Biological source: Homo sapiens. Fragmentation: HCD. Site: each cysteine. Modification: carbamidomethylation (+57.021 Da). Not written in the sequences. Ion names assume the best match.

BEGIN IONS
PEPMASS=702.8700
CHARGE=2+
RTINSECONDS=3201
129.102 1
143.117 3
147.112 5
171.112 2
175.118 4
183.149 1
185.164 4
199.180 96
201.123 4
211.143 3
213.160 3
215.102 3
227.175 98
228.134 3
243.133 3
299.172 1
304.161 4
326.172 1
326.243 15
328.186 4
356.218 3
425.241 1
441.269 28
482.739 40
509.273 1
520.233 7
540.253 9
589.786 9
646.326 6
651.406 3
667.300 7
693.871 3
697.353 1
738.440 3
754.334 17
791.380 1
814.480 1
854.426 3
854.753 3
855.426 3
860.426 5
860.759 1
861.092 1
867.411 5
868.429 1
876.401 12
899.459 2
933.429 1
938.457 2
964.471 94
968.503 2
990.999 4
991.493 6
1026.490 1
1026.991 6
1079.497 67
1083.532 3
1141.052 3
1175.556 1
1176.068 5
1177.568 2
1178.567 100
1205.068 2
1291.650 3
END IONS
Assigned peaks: y1 = 175.12, int. PL-CO = 183.15, int. IV-CO = 185.16, a2 = 199.18, int. LS = 201.12, int. PL = 211.14, int. IV = 213.16, int. VD = 215.10, b2 = 227.18, y2 = 304.16, int. DPL = 326.17, b3 = 326.24, int. IVD = 328.19, int. IVDP = 425.24, b4 = 441.27, y8++ = 482.74, y4 = 520.23, y9++ = 540.25, y10++ = 589.79, y11++ = 646.33, b6 = 651.41, y5 = 667.30, parent-H2O++ = 693.87, b7 = 738.44, y6 = 754.33, y7 = 867.41, y8 = 964.47, y9 = 1079.50, y10 = 1178.57, y11 = 1291.65
Top hit: IIVDPLSFSEER [99%]
Mods: none | Formula: C63H101N15O21 | Calculated monoisotopic mass: 1403.7296 Da | Explained intensity: 87% | Cleavages seen: 10 of 11 | Protein's organism: Homo sapiens